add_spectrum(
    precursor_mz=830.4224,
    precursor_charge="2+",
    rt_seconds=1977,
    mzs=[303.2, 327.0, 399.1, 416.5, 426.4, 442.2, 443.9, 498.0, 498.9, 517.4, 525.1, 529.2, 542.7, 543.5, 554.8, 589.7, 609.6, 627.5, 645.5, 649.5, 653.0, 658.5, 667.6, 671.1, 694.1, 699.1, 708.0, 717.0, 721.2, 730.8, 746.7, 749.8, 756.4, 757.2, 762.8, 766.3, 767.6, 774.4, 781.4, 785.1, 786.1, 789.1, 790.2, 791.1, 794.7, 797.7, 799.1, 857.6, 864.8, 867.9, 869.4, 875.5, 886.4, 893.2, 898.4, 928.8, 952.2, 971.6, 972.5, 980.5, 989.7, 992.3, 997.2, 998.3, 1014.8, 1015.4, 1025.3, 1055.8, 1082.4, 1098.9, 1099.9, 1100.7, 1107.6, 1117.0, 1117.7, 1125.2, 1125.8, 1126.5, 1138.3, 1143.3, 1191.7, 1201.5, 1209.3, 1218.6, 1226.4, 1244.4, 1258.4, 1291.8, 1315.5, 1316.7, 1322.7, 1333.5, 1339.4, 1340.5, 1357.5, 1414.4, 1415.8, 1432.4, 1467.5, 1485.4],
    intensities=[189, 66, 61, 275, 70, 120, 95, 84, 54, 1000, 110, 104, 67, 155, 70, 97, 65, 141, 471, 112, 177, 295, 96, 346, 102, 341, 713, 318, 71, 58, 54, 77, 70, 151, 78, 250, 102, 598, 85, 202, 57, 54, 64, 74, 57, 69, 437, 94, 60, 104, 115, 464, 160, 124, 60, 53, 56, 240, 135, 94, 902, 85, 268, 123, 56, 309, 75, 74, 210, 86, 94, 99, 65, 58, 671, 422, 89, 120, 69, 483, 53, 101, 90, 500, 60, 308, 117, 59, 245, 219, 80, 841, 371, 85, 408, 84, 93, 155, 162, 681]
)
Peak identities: 517.4 (y4), 989.7 (y8), 1333.5 (y11), 1485.4 (b14), 1117.7 (y9), 774.4 (y6), 1218.6 (y10), 1143.3 (b11), 645.5 (y5), 875.5 (y7), 1357.5 (b13), 671.1 (b7), 717.0 (y12++), 1015.4 (b10), 1244.4 (b12), 416.5 (y3), 766.3 (y13++), 1315.5 (y11-H2O), 303.2 (y2), 886.4 (b9), 543.5 (b6), 1432.4 (y12), 442.2 (b5), 1126.5 (b11-NH3), 869.4 (b9-NH3), 525.1 (b6-H2O), 1201.5 (y10-NH3), 667.6 (y11++), 756.4 (y6-H2O), 327.0 (b4), 399.1 (y3-NH3)
Suggested sequence: GAVVDTQNTEQTLQR [99%]
Modifications: none
Chemical formula: C67H114N22O27
Calculated monoisotopic mass: 1658.8224 Da
Precursor mass error: +4.7 ppm
Share of listed intensity explained: 55%
Cleavages seen: 13 of 14
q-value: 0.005
Neutral mass: 1658.830 Da
Cleavage: one end was not made by the enzyme

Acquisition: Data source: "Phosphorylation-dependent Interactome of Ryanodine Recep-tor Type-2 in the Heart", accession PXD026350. Sample from Mus musculus. Experimental condition: material: heart ventricle lysate. The peptides come from proteins digested with trypsin. Instrument used: LTQ Orbitrap Discovery. Fragmentation used: CID. Fragments were measured at unit resolution, so match them within 0.5 m/z.